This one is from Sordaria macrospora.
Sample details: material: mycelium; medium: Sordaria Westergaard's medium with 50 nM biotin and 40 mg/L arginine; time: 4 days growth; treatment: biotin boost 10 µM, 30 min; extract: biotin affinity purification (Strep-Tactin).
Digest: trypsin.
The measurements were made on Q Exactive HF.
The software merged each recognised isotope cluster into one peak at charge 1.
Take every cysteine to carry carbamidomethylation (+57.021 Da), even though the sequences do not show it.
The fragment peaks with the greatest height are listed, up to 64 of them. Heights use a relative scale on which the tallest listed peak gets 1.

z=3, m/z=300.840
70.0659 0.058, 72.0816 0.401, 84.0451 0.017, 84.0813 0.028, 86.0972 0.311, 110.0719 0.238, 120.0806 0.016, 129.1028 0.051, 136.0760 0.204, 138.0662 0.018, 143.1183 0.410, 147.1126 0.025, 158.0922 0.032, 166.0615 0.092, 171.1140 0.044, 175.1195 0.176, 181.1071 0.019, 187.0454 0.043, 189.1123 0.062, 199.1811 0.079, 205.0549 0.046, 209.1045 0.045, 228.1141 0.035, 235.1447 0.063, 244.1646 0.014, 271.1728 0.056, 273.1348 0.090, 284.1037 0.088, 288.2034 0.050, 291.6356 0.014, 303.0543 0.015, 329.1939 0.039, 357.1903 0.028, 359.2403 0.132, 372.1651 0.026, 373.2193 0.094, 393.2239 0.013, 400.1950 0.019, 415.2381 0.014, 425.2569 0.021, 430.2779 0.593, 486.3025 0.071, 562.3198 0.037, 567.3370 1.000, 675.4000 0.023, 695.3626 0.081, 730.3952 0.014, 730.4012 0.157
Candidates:
1. AVYHAALR | almost certain, 99%
Mods: none | Monoisotopic mass: 899.4977 Da | Backbone bonds with an ion: 7 of 7 | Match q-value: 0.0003 | From protein: Glucose-6-phosphate isomerase (SMACR_00816, A0A8S9A3C7) | Protein positions: 106-113 | Protein's organism: Sordaria macrospora | Precursor neutral mass: 899.498 Da | Order not fixed by the main ion series: none
Fragment ions: 72.08 immonium V, 86.10 immonium L/I, 110.07 immonium H, 136.08 immonium Y, 143.12 a2, 158.09 y1-NH3, 171.11 b2, 175.12 y1, 181.11 internal HA-CO, 209.10 internal HA, 288.20 y2, 357.19 y6-NH3^2+, 359.24 y3, 372.17 internal YHA, 393.22 internal HAAL, 415.24 y7^2+, 430.28 y4, 567.34 y5, 730.40 y6